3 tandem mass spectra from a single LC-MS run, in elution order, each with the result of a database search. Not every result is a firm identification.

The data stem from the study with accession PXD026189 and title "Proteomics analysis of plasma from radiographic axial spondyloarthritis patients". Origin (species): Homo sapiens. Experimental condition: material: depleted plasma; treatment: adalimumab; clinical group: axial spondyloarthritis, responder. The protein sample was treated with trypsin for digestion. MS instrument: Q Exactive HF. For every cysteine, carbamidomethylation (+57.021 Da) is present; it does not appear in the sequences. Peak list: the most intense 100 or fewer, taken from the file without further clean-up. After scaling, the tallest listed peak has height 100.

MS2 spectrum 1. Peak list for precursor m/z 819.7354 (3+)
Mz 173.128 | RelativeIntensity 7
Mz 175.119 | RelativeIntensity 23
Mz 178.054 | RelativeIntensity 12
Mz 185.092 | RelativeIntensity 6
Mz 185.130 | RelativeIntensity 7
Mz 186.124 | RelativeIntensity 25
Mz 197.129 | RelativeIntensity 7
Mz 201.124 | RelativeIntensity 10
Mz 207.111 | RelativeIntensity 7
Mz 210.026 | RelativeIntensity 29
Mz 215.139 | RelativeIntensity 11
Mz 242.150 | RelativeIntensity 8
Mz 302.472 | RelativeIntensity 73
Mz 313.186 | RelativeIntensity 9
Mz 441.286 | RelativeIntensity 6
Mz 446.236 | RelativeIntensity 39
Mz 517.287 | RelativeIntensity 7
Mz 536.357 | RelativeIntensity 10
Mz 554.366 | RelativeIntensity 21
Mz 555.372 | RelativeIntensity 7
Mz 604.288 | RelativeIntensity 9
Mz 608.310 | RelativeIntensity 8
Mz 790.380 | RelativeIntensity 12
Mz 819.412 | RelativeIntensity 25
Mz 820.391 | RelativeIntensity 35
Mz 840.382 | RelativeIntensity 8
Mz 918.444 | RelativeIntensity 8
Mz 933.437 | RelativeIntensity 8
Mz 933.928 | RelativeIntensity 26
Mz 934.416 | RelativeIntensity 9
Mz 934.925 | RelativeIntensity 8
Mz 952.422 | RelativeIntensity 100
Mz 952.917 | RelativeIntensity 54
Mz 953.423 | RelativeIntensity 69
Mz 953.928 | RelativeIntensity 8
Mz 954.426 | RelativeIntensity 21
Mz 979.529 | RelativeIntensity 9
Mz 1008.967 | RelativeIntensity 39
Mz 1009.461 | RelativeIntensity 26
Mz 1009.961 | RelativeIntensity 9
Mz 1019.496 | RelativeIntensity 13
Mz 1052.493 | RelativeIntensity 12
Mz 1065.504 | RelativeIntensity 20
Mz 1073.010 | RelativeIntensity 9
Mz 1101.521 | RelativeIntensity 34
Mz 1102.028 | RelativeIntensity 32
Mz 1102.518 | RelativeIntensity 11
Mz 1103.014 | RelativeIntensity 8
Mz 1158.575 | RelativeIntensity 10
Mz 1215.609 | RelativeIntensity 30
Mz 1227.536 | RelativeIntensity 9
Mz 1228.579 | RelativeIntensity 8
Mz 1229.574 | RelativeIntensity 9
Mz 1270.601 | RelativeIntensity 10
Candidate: AALGKLPQQANDYLNSFNWER + a sodium ion in place of a proton (+21.982 Da) (site open) - weak, 40%
Fragment ions: 175.119 is y1, 185.130 is internal-AL, 186.124 is internal-GK, 242.150 is internal-ALG, 313.186 is b4, 441.286 is b5, 536.357 is b6-H2O, 554.366 is b6, 555.372 is b6 M+1, 604.288 is y4, 918.444 is b17-H2O^2, 934.416 is y7-H2O, 952.422 is y7, 953.423 is y7 M+1, 954.426 is y7 M+2, 1008.967 is y16^2, 1009.461 is y16^2 M+1, 1009.961 is y16^2 M+2, 1065.504 is y8, 1073.010 is y17^2, 1101.521 is y18^2, 1102.028 is y18^2 M+1, 1228.579 is y9, 1229.574 is y9 M+1

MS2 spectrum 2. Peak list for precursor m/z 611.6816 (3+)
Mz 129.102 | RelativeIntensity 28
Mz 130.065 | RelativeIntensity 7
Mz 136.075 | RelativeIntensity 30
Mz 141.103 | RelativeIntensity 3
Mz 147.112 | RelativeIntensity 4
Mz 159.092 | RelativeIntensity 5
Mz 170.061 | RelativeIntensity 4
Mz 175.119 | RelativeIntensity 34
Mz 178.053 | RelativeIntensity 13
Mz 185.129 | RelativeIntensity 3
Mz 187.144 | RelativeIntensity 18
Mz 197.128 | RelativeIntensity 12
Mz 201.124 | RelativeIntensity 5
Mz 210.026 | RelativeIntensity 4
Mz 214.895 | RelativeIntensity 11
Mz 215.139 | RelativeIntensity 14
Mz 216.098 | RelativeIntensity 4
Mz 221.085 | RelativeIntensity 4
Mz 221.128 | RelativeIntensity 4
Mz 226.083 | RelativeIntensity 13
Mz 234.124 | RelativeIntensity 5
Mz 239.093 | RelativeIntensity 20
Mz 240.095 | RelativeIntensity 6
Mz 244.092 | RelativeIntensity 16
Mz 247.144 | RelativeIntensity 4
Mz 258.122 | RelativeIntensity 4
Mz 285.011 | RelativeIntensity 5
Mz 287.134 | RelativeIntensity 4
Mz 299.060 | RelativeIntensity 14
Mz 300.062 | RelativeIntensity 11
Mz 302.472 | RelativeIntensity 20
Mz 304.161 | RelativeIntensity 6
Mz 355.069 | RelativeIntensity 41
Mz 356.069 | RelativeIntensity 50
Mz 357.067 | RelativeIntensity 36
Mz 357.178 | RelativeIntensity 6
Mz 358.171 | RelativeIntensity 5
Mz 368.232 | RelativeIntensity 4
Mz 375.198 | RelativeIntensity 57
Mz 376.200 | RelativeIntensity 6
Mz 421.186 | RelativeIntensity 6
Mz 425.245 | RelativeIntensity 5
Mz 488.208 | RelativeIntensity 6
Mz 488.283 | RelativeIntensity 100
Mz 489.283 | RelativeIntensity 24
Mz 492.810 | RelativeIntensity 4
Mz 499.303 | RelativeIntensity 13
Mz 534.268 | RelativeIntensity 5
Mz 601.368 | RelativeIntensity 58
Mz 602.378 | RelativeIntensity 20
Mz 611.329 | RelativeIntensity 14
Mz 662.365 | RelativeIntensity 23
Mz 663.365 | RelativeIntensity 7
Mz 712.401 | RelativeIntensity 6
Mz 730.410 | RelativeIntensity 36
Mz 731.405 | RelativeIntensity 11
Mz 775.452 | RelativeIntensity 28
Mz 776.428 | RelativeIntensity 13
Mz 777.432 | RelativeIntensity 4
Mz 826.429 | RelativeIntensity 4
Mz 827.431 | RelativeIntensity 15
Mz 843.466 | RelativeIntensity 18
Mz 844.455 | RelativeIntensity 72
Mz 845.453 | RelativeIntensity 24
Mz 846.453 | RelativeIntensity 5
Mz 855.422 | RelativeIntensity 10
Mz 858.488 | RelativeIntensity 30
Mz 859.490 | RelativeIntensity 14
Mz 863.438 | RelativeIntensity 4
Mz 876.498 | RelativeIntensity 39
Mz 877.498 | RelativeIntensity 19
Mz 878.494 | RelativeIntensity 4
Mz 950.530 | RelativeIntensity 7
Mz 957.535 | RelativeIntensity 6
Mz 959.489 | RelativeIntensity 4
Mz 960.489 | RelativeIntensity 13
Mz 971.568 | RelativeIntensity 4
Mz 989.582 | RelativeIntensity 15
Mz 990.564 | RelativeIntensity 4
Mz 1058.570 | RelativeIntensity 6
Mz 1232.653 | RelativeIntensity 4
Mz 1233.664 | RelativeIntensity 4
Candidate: KLWAYLTINQ(deam)LLAER - very strong, 99%
Fragment ions: 136.075 is imm. Y, 159.092 is imm. W, 175.119 is y1, 185.129 is internal-LA, 187.144 is internal-LT-CO, 197.128 is internal-LT-H2O, 215.139 is internal-LT, 216.098 is internal-NQ(deam)-CO, 244.092 is internal-NQ(deam), 258.122 is internal-WA, 287.134 is y2-NH3, 304.161 is y2, 357.178 is internal-INQ(deam), 358.171 is y3-NH3, 375.198 is y3, 376.200 is y3 M+1, 421.186 is internal-WAY, 488.283 is y4, 489.283 is y4 M+1, 499.303 is b4, 534.268 is internal-LWAY, 601.368 is y5, 662.365 is b5, 663.365 is b5 M+1, 712.401 is y6-H2O, 730.410 is y6, 775.452 is b6, 827.431 is y7-NH3, 844.455 is y7, 845.453 is y7 M+1, 846.453 is y7 M+2, 858.488 is b7-H2O, 859.490 is b7-H2O M+1, 876.498 is b7, 877.498 is b7 M+1, 878.494 is b7 M+2, 957.535 is y8, 971.568 is b8-H2O, 989.582 is b8

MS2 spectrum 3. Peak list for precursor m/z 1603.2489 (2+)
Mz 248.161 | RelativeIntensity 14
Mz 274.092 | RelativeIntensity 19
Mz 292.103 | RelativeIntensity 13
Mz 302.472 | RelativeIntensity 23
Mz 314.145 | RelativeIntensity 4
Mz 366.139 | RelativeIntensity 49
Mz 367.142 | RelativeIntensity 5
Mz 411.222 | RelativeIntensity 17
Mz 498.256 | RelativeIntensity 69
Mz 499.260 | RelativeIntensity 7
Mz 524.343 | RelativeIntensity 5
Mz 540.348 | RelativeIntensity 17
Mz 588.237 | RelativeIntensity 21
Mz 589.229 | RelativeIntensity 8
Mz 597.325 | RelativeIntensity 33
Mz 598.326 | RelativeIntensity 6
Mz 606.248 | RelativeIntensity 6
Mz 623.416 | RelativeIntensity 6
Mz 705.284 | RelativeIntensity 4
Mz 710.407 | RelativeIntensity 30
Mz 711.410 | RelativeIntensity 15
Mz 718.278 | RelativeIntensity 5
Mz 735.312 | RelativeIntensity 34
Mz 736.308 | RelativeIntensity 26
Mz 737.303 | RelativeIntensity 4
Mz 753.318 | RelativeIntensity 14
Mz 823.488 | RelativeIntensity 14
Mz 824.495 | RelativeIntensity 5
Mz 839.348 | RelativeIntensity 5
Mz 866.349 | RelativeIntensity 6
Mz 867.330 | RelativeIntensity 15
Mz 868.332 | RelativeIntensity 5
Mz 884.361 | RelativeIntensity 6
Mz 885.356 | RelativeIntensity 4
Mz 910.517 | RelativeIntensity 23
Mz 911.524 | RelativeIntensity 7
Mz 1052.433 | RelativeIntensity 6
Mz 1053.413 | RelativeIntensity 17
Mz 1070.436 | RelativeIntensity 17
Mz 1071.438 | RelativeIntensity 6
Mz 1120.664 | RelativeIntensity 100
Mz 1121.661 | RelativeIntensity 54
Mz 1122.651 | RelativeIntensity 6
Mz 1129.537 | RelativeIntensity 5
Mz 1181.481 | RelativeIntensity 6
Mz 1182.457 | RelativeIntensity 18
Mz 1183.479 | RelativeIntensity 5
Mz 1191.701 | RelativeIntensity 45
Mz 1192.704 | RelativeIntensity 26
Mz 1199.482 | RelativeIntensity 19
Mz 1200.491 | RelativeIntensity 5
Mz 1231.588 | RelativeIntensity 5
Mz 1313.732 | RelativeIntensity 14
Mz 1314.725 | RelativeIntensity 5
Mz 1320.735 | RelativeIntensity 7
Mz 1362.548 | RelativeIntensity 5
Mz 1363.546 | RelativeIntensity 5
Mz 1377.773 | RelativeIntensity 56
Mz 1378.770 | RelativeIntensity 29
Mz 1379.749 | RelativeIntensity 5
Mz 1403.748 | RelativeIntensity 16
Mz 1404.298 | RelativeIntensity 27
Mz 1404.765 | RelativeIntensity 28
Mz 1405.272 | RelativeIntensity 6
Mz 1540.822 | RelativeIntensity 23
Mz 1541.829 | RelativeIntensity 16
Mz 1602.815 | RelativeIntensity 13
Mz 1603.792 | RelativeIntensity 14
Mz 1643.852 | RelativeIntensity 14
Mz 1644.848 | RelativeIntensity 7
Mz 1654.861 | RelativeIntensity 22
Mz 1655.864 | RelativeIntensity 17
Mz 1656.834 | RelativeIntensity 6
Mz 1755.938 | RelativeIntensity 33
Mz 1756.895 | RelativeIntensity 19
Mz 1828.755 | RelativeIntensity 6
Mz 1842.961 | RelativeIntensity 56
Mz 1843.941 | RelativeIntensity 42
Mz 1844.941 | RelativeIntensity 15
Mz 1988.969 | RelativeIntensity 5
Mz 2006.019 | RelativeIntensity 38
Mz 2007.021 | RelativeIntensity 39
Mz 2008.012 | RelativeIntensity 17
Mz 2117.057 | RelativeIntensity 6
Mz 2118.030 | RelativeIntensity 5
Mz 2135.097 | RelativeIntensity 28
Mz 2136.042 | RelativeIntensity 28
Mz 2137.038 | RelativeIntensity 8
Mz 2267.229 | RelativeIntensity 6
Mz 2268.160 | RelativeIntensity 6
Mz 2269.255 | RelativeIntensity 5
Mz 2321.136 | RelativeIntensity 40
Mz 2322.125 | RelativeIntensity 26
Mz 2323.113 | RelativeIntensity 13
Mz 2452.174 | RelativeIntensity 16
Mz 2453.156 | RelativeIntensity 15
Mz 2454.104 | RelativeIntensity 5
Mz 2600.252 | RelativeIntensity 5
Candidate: EYANQFMWEYSTNYGQ(deam)APLSLLVSYTK via the M+1 peak - strong, 90%
Fragment ions: 248.161 is y2, 314.145 is internal-ANQ, 411.222 is y3, 498.256 is y4, 499.260 is y4 M+1, 524.343 is internal-PLSLL, 588.237 is b5-H2O, 589.229 is b5-NH3, 597.325 is y5, 598.326 is y5 M+1, 606.248 is b5, 623.416 is internal-PLSLLV, 710.407 is y6, 711.410 is y6 M+1, 735.312 is b6-H2O, 753.318 is b6, 823.488 is y7, 824.495 is y7 M+1, 866.349 is b7-H2O, 867.330 is b7-NH3, 868.332 is b7-NH3 M+1, 884.361 is b7, 910.517 is y8, 911.524 is y8 M+1, 1052.433 is b8-H2O, 1053.413 is b8-NH3, 1070.436 is b8, 1071.438 is b8 M+1, 1120.664 is y10, 1121.661 is y10 M+1, 1181.481 is b9-H2O, 1182.457 is b9-NH3, 1191.701 is y11, 1192.704 is y11 M+1, 1199.482 is b9, 1200.491 is b9 M+1, 1320.735 is y12, 1362.548 is b10, 1363.546 is b10 M+1, 1377.773 is y13, 1378.770 is y13 M+1, 1540.822 is y14, 1541.829 is y14 M+1, 1654.861 is y15, 1655.864 is y15 M+1, 1755.938 is y16, 1842.961 is y17, 1988.969 is y18-NH3, 2006.019 is y18, 2007.021 is y18 M+1, 2008.012 is y18 M+2, 2117.057 is y19-H2O, 2118.030 is y19-NH3, 2321.136 is y20, 2322.125 is y20 M+1, 2323.113 is y20 M+2, 2452.174 is y21